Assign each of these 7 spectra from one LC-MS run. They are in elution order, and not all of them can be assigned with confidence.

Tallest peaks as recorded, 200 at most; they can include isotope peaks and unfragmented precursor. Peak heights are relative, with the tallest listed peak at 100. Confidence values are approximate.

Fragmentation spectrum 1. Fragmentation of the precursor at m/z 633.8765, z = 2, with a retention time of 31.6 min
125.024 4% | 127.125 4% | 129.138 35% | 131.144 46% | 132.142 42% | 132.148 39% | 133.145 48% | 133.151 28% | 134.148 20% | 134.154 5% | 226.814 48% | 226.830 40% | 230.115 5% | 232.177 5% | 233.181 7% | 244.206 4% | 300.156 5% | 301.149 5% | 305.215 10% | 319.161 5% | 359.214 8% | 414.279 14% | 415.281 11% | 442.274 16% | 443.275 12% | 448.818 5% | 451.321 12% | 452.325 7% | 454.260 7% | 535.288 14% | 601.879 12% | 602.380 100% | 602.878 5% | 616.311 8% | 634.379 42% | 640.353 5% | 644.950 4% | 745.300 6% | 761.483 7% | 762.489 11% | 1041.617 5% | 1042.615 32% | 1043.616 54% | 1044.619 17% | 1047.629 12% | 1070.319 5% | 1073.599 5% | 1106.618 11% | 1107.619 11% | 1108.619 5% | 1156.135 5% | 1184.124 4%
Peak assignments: -
Assignment: unknown

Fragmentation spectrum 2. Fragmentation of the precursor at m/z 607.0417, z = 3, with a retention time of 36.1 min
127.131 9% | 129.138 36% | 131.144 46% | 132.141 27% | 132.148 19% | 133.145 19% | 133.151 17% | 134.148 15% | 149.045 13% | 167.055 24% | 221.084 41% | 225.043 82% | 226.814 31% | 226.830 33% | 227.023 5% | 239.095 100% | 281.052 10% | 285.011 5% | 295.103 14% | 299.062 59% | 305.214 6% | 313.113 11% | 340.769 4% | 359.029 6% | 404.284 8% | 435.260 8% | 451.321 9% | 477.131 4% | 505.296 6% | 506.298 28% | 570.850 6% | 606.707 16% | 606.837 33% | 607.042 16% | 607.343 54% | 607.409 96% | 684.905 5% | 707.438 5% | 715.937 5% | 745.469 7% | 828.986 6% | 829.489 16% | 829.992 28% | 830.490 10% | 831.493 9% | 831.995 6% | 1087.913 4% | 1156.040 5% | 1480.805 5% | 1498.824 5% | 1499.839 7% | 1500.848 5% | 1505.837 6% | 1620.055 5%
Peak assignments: -
Assignment: none found

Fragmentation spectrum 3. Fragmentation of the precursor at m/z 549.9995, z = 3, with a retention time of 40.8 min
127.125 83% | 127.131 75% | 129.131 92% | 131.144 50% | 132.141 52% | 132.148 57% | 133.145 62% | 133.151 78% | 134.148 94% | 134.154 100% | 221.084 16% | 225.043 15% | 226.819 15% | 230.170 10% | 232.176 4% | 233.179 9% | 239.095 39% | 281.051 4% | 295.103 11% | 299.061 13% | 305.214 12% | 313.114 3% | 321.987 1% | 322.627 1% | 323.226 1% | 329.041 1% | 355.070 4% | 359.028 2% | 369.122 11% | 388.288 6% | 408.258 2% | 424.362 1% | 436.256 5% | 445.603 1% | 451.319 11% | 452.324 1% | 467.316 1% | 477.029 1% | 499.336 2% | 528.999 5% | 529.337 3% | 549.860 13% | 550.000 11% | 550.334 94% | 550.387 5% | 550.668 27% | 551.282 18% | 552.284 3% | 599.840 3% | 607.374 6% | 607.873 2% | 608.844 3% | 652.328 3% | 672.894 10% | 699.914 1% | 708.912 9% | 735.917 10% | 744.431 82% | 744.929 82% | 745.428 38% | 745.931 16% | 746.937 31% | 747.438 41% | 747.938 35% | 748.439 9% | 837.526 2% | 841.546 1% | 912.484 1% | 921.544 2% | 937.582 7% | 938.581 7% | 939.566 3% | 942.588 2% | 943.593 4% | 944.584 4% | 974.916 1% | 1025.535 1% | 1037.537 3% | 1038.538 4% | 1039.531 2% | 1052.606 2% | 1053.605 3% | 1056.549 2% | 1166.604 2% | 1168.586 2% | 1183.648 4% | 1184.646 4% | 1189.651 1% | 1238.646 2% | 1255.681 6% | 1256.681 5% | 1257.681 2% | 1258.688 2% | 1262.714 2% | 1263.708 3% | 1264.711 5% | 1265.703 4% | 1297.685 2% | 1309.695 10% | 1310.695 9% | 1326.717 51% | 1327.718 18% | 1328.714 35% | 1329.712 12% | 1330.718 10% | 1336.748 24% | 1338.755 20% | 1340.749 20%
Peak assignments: -
Assignment: none found

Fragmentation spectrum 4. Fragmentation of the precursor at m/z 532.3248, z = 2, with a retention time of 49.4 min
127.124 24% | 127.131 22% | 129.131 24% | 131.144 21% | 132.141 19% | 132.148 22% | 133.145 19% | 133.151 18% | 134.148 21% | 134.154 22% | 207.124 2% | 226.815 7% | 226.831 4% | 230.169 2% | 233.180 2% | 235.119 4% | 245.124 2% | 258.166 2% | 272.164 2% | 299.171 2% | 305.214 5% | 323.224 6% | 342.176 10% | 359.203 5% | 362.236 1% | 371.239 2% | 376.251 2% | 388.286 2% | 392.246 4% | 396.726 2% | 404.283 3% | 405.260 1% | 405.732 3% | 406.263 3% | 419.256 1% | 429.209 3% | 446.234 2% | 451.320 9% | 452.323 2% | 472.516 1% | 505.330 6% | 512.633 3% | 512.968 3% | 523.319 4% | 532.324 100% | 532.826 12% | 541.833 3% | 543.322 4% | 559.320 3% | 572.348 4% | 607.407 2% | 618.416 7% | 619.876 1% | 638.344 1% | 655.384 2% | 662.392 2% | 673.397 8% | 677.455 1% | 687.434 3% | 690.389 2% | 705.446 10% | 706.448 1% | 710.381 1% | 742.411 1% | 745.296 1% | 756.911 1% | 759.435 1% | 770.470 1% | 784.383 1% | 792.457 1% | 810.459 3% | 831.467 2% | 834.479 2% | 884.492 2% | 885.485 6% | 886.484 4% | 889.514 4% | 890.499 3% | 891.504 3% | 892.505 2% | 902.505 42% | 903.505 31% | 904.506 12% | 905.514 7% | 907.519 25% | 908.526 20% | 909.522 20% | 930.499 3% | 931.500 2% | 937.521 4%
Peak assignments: 359.203 -> y3; 446.234 -> y4; 559.320 -> y5; 392.246 -> b1; 505.330 -> b2; 618.416 -> b3; 705.446 -> b4; 245.124 -> y2-NH3; 342.176 -> y3-NH3; 429.209 -> y4-NH3; 687.434 -> b4-H2O; 677.455 -> a4; 523.319 -> parent-H2O 2+; 532.324 -> parent 2+; 305.214 -> tag ion; 127.124 -> reporter; 127.131 -> reporter; 129.131 -> reporter; 131.144 -> reporter; 132.141 -> reporter; 132.148 -> reporter; 133.145 -> reporter; 133.151 -> reporter; 134.148 -> reporter; 134.154 -> reporter; 532.826 -> parent 2+ isotope; 706.448 -> b4 isotope
Assignment: (tmtpro)-SLLSPSR
ID confidence: more likely than not, 75%
Probably mixed in: (tmtpro)-THFPHTGGLLGR, charge 3, m/z 532.97; its peaks: 543.322 -> b2; 572.348 -> y6; 673.397 -> y7; 690.389 -> b3; 810.459 -> y8

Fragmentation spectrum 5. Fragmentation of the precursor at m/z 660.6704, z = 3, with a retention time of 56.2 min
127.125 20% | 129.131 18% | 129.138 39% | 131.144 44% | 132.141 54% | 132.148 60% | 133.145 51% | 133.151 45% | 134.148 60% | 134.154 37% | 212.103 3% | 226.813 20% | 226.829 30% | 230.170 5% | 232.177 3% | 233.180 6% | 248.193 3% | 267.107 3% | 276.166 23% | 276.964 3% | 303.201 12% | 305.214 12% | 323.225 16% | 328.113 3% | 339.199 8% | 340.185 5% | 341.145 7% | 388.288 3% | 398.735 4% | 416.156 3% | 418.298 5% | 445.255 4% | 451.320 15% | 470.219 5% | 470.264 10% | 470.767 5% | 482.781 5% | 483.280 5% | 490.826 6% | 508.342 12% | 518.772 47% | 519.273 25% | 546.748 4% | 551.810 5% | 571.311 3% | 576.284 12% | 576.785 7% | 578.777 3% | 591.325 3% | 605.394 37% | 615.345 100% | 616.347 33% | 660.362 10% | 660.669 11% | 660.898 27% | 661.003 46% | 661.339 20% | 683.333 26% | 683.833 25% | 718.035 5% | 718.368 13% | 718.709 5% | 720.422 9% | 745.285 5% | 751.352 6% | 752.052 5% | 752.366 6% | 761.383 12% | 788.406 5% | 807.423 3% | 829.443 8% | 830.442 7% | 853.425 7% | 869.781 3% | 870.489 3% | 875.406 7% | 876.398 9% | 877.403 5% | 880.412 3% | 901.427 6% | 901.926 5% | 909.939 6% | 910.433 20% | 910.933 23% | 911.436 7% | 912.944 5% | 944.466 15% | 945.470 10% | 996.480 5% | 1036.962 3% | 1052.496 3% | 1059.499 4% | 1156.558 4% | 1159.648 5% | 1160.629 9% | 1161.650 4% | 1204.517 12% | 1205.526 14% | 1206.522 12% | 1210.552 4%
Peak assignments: -
Assignment: unidentified

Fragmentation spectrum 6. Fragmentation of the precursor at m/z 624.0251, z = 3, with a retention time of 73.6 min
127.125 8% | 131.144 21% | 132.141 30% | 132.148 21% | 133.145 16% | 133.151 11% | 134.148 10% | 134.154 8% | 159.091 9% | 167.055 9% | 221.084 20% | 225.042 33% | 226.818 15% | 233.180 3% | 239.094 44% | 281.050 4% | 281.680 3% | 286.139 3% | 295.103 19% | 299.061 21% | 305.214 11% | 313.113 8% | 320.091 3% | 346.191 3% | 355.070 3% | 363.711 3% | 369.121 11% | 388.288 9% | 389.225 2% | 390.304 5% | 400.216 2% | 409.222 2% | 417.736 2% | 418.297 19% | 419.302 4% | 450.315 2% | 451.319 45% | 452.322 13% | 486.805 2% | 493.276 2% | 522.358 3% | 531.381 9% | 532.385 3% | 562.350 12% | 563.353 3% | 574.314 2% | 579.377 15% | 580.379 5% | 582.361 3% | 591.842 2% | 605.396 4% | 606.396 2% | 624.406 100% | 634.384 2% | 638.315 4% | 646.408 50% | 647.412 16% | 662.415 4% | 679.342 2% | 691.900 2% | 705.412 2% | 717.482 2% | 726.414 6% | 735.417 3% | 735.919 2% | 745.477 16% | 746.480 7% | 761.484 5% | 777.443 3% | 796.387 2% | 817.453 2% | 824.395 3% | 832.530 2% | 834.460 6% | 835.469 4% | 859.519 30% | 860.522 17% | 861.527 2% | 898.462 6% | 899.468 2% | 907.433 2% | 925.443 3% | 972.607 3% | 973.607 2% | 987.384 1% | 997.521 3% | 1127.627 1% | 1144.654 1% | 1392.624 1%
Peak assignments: 451.319 -> y1; 579.377 -> y2; 418.297 -> b1; 634.384 -> b3; 705.412 -> b4; 834.460 -> b5; 562.350 -> y2-NH3; 281.680 -> y2-NH3 2+; 390.304 -> a1; 305.214 -> tag ion; 127.125 -> reporter; 131.144 -> reporter; 132.141 -> reporter; 132.148 -> reporter; 133.145 -> reporter; 133.151 -> reporter; 134.148 -> reporter; 134.154 -> reporter; 419.302 -> b1 isotope; 452.322 -> y1 isotope; 563.353 -> y2-NH3 isotope; 580.379 -> y2 isotope; 835.469 -> b5 isotope
Assignment: (tmtpro)-ITDAEMNVLQK(tmtpro)
ID confidence: more likely than not, 70%

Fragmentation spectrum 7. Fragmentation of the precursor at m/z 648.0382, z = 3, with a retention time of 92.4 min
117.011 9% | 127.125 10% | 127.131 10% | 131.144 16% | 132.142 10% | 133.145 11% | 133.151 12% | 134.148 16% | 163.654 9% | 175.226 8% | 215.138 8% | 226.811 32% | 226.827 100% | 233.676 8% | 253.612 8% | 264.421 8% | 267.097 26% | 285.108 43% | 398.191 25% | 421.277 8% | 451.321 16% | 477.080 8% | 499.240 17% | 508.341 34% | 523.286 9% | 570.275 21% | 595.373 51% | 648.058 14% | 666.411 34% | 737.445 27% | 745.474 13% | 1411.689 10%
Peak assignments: -
Assignment: no reliable match

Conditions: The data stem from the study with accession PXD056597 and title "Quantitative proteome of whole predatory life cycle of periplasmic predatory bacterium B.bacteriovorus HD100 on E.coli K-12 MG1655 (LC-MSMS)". Material from Bdellovibrio bacteriovorus HD100 was analysed. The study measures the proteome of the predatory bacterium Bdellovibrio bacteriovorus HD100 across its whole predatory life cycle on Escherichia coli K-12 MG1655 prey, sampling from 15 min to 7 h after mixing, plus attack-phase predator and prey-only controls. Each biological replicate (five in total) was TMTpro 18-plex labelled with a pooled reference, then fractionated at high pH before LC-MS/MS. Recorded for this sample: strain: HD100 and K-12 MG1655; material: cell pellet; genotype: wild type; medium: Ca/HEPES buffer. Protease: trypsin. What were the spectra measured on? Orbitrap Fusion Lumos.